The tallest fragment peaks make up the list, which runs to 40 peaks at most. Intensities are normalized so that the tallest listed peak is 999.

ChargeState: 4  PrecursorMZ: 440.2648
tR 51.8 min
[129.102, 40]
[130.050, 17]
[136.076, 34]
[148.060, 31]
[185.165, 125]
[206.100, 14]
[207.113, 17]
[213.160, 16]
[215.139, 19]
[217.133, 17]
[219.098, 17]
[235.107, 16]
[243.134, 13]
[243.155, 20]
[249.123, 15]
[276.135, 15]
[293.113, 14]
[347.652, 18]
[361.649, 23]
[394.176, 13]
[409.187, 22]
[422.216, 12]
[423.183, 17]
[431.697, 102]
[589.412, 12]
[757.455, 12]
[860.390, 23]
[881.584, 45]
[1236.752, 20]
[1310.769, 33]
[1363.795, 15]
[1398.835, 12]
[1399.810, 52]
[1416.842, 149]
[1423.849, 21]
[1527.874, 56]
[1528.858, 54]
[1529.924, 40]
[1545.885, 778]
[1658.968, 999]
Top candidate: VIEYARLRGIRVLAE
Match confidence: 0.90
Chemical formula: C79H136N24O21 | Backbone bonds with an ion: 6 of 14 | Taxon: Homo sapiens
Annotation: {"y14": 1658.968, "y13": 1545.885, "y12": 1416.842, "a2": 185.165, "y13-18": 1527.874, "y13-17": 1528.858, "y12-17": 1399.810, "imm(Y)": 136.076, "b11-17": 1310.769, "y1": 148.060, "y11-17": 1236.752, "internal IE-28": 215.139, "y1-18": 130.050, "y2": 219.098, "internal YA-28": 207.113, "b2": 213.160, "internal YA": 235.107, "internal EY": 293.113, "internal IE": 243.134, "y7": 757.455, "y12-18": 1398.835}

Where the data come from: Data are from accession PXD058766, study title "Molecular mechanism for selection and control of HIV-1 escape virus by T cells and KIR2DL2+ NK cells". Organisms in this study: Homo sapiens and Human immunodeficiency virus 1. Conditions of this sample: strain: CD4.221-C*12:02; material: B lymphoblastoid cells; treatment: HIV-1 NL4-3 PolV472A infection; genotype: virus Pol V472A mutant; time: 3 days post infection; extract: HLA class I peptides (W6/32 immunoprecipitation); fraction: odd fraction pool. The analysis was done without digesting the sample with a protease. What were the spectra measured on? Q Exactive HF.